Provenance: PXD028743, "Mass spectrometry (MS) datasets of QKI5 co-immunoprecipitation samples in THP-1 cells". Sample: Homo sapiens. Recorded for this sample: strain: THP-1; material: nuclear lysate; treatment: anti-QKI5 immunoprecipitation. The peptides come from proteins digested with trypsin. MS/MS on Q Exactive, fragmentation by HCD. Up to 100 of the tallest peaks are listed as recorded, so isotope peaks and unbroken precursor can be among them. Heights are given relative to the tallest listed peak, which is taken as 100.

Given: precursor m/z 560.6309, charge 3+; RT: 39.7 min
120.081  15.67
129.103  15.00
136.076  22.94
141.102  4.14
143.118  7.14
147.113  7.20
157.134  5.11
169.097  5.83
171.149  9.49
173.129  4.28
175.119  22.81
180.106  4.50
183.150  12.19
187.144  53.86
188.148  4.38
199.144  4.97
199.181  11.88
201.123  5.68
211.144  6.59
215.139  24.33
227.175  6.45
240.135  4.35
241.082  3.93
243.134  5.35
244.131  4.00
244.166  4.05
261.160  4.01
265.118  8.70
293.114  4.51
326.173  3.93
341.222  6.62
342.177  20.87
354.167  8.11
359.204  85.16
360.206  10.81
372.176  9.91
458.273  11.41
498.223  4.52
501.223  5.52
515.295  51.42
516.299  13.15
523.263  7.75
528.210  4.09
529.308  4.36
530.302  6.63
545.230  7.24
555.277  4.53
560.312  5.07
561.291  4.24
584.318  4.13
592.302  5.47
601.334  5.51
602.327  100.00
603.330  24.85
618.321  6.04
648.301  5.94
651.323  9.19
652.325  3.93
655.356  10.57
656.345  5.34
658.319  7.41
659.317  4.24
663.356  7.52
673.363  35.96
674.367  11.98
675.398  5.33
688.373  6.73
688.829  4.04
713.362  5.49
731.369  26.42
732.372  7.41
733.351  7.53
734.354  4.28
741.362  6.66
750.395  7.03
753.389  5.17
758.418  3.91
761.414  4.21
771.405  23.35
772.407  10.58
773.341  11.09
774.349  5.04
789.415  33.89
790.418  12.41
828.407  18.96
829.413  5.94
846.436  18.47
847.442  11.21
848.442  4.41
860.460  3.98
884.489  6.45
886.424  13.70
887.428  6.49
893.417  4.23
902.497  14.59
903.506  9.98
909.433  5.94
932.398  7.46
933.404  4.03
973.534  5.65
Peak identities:
175.12 y1 +R
359.20 y3 +PS
180.11 y3 2+
458.27 y4 +V
515.30 y5 +G
602.33 y6 +S
227.18 b2 +LI
753.39 b14 2+
342.18 y3-NH3
584.32 y6-H2O
199.18 a2
244.13 internal-SGV
136.08 Y immonium
360.21 y3 M+1
516.30 y5 M+1
603.33 y6 M+1
Peptide matches:
* LIYYTSSLHSGVPSR: very strong
Error: +1.8 ppm; Bond coverage: 6 of 14; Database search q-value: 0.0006